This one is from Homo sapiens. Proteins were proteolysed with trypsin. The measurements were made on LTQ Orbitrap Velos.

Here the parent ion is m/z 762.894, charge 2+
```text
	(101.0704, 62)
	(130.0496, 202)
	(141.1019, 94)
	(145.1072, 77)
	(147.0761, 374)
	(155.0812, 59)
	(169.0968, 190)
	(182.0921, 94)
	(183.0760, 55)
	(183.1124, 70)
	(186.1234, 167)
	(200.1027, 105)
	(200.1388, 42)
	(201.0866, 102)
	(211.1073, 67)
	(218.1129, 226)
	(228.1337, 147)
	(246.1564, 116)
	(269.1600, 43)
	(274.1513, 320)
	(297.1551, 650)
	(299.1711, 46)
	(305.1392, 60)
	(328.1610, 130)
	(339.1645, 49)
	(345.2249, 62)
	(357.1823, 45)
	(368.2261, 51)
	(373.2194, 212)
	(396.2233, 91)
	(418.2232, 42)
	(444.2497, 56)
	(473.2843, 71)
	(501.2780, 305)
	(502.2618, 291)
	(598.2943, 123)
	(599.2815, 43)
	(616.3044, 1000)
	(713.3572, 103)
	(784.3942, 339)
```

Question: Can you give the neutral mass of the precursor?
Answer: 1523.773 Da, found by subtracting 1.00728 from the m/z and multiplying the difference by 2.

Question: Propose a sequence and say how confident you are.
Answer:
1. [iTRAQ4plex]-EVQDPAPAQVQAQ (near certain)

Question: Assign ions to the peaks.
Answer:
y1 +Q: 147.0761
y2 +A: 218.1129
b1 +[iTRAQ4plex]-E: 274.1513
b2 +V: 373.2194
b3 +Q: 501.2780
b4 +D: 616.3044
b5 +P: 713.3572
b6 +A: 784.3942
y1-NH3: 130.0496
y2-H2O: 200.1027
y2-NH3: 201.0866
y3-H2O: 328.1610
b4-H2O: 598.2943
b4-NH3: 599.2815
a1: 246.1564
a2: 345.2249
a3: 473.2843
internal PA-CO: 141.1019
internal PA: 169.0968
internal VQ-CO: 200.1388
internal VQ: 228.1337
internal PAQ: 297.1551
internal AQV: 299.1711
internal PAQV: 396.2233
imm(Q): 101.0704
tag ion: 145.1072

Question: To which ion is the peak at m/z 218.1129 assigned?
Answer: At m/z 218.1129 the ion is y2, which denotes the last 2 residues (AQ), charge 1+.

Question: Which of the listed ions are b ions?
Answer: b1, b2, b3, b4, b5 and b6.

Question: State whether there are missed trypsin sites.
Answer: No missed cleavages.

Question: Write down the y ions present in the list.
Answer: y1 and y2.